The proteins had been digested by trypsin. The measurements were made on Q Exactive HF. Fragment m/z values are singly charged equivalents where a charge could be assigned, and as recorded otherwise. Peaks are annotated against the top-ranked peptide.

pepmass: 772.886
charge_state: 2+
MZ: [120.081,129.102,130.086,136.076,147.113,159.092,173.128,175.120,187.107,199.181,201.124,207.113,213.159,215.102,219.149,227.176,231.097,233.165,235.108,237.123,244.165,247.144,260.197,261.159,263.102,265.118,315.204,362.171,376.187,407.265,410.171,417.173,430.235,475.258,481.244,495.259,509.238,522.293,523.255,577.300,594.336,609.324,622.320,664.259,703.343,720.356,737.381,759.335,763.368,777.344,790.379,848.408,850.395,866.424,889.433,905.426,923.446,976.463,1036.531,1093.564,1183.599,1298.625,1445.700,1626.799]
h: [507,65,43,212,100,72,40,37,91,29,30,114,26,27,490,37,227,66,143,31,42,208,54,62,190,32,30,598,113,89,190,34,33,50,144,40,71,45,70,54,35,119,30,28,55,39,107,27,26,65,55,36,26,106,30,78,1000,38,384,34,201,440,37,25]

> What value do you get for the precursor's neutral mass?
From (m/z − 1.00728) × 2 we get 1543.757 Da.

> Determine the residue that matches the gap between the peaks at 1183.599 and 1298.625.
Gap: 115.026 | Match: aspartate (D) | Residue mass: 115.027

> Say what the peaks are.
| m/z | ion |
|---|---|
| 147.11 | y1 |
| 260.20 | y2 |
| 407.27 | y3 |
| 522.29 | y4 |
| 609.32 | y5 |
| 737.38 | y6 |
| 866.42 | y7 |
| 923.45 | y8 |
| 1036.53 | y9 |
| 1183.60 | y10 |
| 1298.63 | y11 |
| 1445.70 | y12 |
| 247.14 | b2 |
| 362.17 | b3 |
| 509.24 | b4 |
| 622.32 | b5 |
| 129.10 | y1-H2O |
| 130.09 | y1-NH3 |
| 720.36 | y6-NH3 |
| 848.41 | y7-H2O |
| 790.38 | b7-H2O |
| 219.15 | a2 |
| 481.24 | a4 |
| 233.17 | internal FL-CO |
| 235.11 | internal FD-CO |
| 261.16 | internal FL |
| 263.10 | internal FD |
| 376.19 | internal DFL |
| 410.17 | internal FDF |
| 523.26 | internal FDFL |
| 120.08 | Imm-F |

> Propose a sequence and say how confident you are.
VFDFLGEQSDFLK
How sure: 0.99

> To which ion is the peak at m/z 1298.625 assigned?
The ion observed at m/z 1298.625 is y11. It represents the last 11 residues (DFLGEQSDFLK), charge 1+.

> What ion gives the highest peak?
m/z 923.446 is assigned as y8, that is, the last 8 residues (GEQSDFLK), charge 1+.